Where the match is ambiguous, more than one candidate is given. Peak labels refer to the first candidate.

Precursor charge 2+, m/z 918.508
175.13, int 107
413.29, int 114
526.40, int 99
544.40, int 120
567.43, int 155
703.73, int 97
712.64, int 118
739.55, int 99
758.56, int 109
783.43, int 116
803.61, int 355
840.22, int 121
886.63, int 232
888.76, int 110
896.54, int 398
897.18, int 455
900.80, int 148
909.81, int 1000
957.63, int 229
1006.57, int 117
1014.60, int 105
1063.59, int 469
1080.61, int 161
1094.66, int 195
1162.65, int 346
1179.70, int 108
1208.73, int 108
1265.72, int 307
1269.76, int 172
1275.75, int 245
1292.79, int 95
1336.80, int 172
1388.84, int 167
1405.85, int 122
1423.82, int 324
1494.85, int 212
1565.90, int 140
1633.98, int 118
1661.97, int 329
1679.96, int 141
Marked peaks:
175.13 → y1
567.43 → y5
1080.61 → y11
1179.70 → y12
1292.79 → y13
1405.85 → y14
703.73 → y14²⁺
803.61 → y16²⁺
544.40 → b5
1269.76 → b13
1661.97 → b17
1006.57 → y10-NH3
1063.59 → y11-NH3
1162.65 → y12-NH3
1275.75 → y13-NH3
526.40 → b5-H2O
1633.98 → a17
413.29 → b4-H2O or y4-NH3
739.55 → b15²⁺ or b7-NH3
1388.84 → b14-H2O or y14-NH3
909.81 → precursor-H2O²⁺
Leading candidate: TETVLLVGGGGREHAIAR (confidence 0.99)
Formula: C78H134N26O25
Explained intensity: 55%
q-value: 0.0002
Neutral mass: 1835.001 Da
Stretches of unproven order: T1-E2, T3-V4, G8-E13, H14-A17

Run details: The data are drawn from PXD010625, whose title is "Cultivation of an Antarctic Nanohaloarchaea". Cell pellet bead-beaten in RIPA buffer; proteins separated on 3-8% Tris-acetate gel, silver-stained, sliced by size range, reduced, alkylated, trypsin-digested in gel; nanoLC-MS/MS on Orbitrap Fusion Lumos. Experimental condition: run type: fraction series; organism: Candidatus Nanohaloarchaeum antarcticus with Halorubrum lacusprofundi (enrichment co-culture); material: cells (whole cell protein extract); extract: SDS-PAGE gel slice, in-gel trypsin digest; fraction: gel slice 52-95 kDa. The digestion used trypsin. Acquisition instrument: Orbitrap Fusion Lumos. Low-resolution MS/MS; allow 0.5 m/z on fragment masses.